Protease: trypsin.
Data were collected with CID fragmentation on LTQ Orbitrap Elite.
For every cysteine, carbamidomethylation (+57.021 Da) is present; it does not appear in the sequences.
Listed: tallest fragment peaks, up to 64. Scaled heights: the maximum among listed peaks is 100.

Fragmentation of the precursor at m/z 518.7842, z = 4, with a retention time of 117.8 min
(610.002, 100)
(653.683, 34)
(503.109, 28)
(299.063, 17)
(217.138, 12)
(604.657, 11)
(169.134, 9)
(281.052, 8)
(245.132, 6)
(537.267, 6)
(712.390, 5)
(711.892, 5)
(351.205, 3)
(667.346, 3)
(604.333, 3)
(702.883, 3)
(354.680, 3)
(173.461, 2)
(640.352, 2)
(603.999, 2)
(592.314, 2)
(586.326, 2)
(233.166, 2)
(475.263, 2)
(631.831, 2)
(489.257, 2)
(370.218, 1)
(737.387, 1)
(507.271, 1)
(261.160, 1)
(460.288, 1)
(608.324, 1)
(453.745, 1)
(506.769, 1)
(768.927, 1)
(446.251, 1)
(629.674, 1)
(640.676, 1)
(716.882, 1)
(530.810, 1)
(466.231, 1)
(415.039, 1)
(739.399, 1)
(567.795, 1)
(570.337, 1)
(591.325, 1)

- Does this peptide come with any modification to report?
  Negative.

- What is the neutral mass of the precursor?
  2071.108 Da. Working: subtract the proton mass 1.00728 from the m/z, then multiply by 4.

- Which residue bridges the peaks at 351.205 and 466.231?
  Difference 115.026, in line with aspartate (D) (residue mass 115.027).

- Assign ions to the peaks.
  351.205 y3+
466.231 y4+
537.267 y5+
737.387 y7+
506.769 y9++
631.831 y11++
667.346 y12++
716.882 y13++
586.326 y16+++
610.002 y17+++
653.683 y18+++
245.132 b2+
640.352 b6+
370.218 b7++
530.810 b10++
711.892 b13++
702.883 b13-H2O++
217.138 a2+
507.271 y9++ iso1
712.390 b13++ iso1

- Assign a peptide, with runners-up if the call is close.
  1. LMARPAVALHFQSIADGFK | 99%

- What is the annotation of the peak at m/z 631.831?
  The ion observed at m/z 631.831 is y11++. It represents the last 11 residues (LHFQSIADGFK), charge 2+.

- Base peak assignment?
  That peak, m/z 610.002, is y17+++: the last 17 residues (ARPAVALHFQSIADGFK), charge 3+.

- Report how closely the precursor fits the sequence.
  The error is +1.9 ppm relative to the theoretical m/z of 518.7832.